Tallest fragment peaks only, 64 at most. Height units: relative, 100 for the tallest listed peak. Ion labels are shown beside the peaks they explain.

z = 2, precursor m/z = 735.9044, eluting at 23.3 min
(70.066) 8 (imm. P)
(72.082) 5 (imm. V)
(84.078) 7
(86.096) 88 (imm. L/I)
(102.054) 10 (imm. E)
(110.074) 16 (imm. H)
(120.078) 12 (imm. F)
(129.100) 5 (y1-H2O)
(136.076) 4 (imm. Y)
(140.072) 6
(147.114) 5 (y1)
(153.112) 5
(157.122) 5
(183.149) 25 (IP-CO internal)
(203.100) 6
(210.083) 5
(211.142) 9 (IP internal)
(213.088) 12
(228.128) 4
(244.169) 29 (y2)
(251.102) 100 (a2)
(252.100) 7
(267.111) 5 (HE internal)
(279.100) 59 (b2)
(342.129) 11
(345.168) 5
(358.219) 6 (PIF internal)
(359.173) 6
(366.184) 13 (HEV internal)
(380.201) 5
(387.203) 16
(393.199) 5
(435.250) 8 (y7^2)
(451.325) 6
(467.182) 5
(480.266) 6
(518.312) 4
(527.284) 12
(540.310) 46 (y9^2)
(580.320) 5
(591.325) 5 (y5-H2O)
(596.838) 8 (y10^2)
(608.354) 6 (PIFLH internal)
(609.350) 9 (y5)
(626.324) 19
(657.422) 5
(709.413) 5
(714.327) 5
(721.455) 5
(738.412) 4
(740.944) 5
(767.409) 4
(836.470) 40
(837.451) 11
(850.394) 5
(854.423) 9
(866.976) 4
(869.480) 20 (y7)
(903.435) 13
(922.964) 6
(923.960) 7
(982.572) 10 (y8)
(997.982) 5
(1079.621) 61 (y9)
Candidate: DYIPIFLHEVPK, probability 99%
Modified residues: none
Molecular formula: C72H107N15O18
Calculated mass: 1469.7919 Da
Error: +1.6 ppm
Intensity explained: 66%
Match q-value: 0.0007
Protein: Uncharacterized protein LOC409179 (409179, A0A7M7R3E7)
Residues: 133-144
Taxon: Apis mellifera
Neutral mass: 1469.794 Da

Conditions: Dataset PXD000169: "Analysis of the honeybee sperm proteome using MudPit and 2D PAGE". Sample: Apis mellifera. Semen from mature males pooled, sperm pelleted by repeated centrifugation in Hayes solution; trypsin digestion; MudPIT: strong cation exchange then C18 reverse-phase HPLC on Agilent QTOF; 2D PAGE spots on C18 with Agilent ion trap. Proteolysis was carried out with trypsin.